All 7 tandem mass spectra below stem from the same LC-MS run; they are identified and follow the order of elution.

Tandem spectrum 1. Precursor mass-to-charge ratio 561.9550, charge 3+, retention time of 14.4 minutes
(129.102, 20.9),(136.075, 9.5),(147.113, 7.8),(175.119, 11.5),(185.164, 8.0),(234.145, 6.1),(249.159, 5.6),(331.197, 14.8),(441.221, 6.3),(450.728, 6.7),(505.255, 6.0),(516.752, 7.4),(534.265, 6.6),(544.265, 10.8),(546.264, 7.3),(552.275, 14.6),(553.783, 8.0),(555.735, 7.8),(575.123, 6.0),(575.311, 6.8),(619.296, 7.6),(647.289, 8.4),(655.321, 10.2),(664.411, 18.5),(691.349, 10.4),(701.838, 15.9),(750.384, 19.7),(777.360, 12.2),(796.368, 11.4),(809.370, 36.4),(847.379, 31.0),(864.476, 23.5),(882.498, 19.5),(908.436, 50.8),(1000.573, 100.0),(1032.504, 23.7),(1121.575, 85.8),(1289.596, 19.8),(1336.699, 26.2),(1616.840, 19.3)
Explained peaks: {"y9": 847.379, "y11": 1032.504, "y1-18": 129.102, "y14": 1289.596, "y16^2": 750.384, "y15^2": 701.838, "y12^2": 552.275, "y1": 147.113, "y11^2": 516.752}
ID: LAPLDAAGKGAEEEGAGK
Match confidence: 90%
Elemental formula: C71H118N20O27; Taxon: Chlamydomonas reinhardtii; Precursor neutral mass: 1682.843 Da

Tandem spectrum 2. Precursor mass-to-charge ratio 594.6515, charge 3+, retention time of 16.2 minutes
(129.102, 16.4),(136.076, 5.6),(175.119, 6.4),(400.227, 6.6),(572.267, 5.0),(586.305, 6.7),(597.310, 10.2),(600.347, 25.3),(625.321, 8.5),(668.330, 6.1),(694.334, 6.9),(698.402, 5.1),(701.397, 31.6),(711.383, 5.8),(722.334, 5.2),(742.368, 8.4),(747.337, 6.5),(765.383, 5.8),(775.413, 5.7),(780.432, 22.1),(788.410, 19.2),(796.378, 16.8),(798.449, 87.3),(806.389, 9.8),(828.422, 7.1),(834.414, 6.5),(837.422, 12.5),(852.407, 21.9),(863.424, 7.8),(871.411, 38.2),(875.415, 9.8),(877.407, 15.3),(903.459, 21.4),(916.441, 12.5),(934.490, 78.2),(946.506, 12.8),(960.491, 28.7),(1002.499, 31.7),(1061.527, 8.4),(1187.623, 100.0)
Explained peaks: {"y7": 798.449, "b8": 871.411, "y6": 701.397, "y5": 600.347, "y7-18": 780.432, "b7": 742.368, "y1": 175.119}
ID: VAQEKADELPTTNPIR
Match confidence: 90%
Elemental formula: C76H128N22O27; Taxon: Chlamydomonas reinhardtii; Precursor neutral mass: 1780.933 Da

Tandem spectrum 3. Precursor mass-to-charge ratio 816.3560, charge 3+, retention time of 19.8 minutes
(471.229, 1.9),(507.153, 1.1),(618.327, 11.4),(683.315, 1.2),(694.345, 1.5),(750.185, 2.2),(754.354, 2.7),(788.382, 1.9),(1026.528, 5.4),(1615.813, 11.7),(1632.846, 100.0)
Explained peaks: {"y5": 618.327, "y9": 1026.528, "b7": 754.354, "b4": 471.229, "b6": 683.315}
ID: RAENPDAM(ox)M(ox)EDEPDPVPC(cam)ITK
Match confidence: 90%
Elemental formula: C99H159N27O39S3; Taxon: Chlamydomonas reinhardtii; Precursor neutral mass: 2446.046 Da

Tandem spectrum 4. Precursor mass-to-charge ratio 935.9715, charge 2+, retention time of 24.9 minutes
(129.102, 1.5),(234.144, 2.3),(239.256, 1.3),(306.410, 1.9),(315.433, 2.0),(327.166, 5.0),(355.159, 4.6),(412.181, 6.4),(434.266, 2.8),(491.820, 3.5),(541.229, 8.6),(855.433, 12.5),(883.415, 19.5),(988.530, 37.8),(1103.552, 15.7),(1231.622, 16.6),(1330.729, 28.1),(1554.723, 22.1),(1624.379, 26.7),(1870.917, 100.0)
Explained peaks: {"y9": 988.530, "y12": 1330.729, "b9": 883.415, "y10": 1103.552, "b6": 541.229, "b5": 412.181, "a4": 327.166, "b4": 355.159, "y4": 434.266, "y2": 234.144, "y1-18": 129.102}
ID: (pyro)-QGSVGEVKDPITNETVSK
Match confidence: 90%
Elemental formula: C79H131N21O31; Taxon: Chlamydomonas reinhardtii; Precursor neutral mass: 1869.928 Da

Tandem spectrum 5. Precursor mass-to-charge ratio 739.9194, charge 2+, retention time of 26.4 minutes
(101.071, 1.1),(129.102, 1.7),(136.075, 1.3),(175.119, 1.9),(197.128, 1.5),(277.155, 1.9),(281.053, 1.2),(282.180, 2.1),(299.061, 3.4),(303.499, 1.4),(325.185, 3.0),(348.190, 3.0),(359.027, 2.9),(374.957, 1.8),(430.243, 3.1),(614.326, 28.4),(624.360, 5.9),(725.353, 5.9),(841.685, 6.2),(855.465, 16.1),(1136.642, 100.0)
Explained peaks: {"y11": 1136.642, "y6": 614.326, "y8": 855.465, "y7-17": 725.353, "y4": 430.243, "b3-18": 325.185, "int PAL": 282.180, "y1": 175.119, "b2-18": 197.128, "Imm-Q": 101.071}
ID: LTQPALLQPSPGTR
Match confidence: 90%
Elemental formula: C65H111N19O20; Taxon: Chlamydomonas reinhardtii; Precursor neutral mass: 1477.824 Da

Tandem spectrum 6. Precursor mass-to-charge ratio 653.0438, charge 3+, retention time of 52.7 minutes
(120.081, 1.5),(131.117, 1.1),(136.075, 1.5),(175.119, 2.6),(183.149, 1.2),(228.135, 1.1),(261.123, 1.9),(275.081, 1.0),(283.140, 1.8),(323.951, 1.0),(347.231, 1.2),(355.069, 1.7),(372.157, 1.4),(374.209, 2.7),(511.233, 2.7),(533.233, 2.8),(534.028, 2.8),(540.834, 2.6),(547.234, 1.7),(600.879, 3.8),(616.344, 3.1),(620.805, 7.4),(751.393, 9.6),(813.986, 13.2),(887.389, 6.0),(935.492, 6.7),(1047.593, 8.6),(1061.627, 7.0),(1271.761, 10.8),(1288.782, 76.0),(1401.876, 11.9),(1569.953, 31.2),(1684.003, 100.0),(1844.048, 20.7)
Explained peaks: {"y18": 1684.003, "y13": 1288.782, "y16": 1569.953, "y19": 1844.048, "y17^2": 813.986, "y14": 1401.876, "y13-17": 1271.761, "y11-17": 1061.627, "y1": 175.119, "int GGPA": 283.140, "int C(cam)GG": 275.081}
ID: LC(cam)GGPAIPLPIGRPVAAAAR
Match confidence: 90%
Elemental formula: C87H149N27O22S; Taxon: Chlamydomonas reinhardtii; Precursor neutral mass: 1956.110 Da

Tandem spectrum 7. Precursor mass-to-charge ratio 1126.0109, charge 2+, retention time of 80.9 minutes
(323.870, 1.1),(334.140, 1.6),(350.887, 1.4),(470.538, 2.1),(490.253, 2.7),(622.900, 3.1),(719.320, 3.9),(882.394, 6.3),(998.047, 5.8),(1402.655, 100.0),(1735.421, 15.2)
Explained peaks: {"y12": 1402.655, "y8": 882.394, "y7": 719.320, "y4": 490.253, "b3": 334.140}
ID: ADFEATDVPFYLYGGDVESR
Match confidence: 90%
Elemental formula: C102H143N23O35; Precursor neutral mass: 2250.007 Da

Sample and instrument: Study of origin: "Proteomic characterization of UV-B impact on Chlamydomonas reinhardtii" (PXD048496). This one is from Chlamydomonas reinhardtii. Sample details: material: cells, membrane-enriched pellet; treatment: control (UV-B blocked); time: 16 h; medium: High Salt Medium. The proteins underwent trypsin digestion. Tandem mass spectra were obtained on Q Exactive HF.